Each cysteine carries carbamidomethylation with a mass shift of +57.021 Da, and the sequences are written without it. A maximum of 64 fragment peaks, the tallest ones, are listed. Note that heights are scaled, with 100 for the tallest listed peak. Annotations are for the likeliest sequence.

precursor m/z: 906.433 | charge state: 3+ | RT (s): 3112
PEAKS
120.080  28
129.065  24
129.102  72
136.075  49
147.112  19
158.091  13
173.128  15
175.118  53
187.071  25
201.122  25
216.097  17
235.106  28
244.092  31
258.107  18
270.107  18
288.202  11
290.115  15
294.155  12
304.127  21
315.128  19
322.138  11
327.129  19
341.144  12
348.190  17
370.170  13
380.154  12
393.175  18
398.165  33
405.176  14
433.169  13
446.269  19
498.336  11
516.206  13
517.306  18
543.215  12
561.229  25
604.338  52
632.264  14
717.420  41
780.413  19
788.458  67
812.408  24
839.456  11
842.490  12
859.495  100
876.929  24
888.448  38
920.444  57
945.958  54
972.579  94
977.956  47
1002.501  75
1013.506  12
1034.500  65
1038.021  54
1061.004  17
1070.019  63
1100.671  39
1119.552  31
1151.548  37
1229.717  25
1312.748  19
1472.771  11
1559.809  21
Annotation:
129.065 → b2
136.075 → immonium Y
158.091 → y1-NH3
173.128 → internal LS-CO
175.118 → y1
187.071 → internal GE
201.122 → internal LS
235.106 → internal YA
244.092 → internal GEG
258.107 → b3
304.127 → internal GTY-H2O
315.128 → b4
322.138 → internal GTY
348.190 → internal YAL
393.175 → internal GTYA
398.165 → b5-H2O
405.176 → internal M(+15.99)EK
446.269 → y4
517.306 → y5
561.229 → b6-H2O
604.338 → y6
632.264 → b7-H2O
717.420 → y7
780.413 → y15-CH4SO 2+
788.458 → y8
812.408 → y15 2+
859.495 → y9
876.929 → y16 2+
888.448 → y17-CH4SO 2+
920.444 → y17 2+
945.958 → y18-CH4SO 2+
972.579 → y10
977.956 → y18 2+
1002.501 → y19-CH4SO 2+
1034.500 → y19 2+
1038.021 → y20-CH4SO 2+
1061.004 → y20-H2O 2+
1070.019 → y20 2+
1100.671 → y11
1119.552 → y21-CH4SO 2+
1151.548 → y21 2+
1229.717 → y12
1312.748 → y13-CH4SO
1472.771 → y14-CH4SO
1559.809 → y15-CH4SO
Best match: AGEGTYALDSESCM(+15.99)EKLAALSASLAR (confidence 0.99)
Explained intensity: 82%
Species: Homo sapiens
Precursor neutral mass: 2716.277 Da
Order not fixed by the main ion series: A1-G2, S12-M14, S23-A25

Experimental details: Sample: Homo sapiens. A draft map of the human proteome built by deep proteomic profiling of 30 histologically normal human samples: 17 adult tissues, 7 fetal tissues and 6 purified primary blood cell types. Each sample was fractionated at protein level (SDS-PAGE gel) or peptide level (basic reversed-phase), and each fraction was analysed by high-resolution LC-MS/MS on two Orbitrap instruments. Recorded for this sample: clinical group: histologically normal; time: fetal; material: testis; extract: basic reversed-phase peptide fractionation; method: basic reversed-phase fractionation, LTQ Orbitrap Elite; fraction: 24. The sample was digested using trypsin. Fragmentation mode: HCD.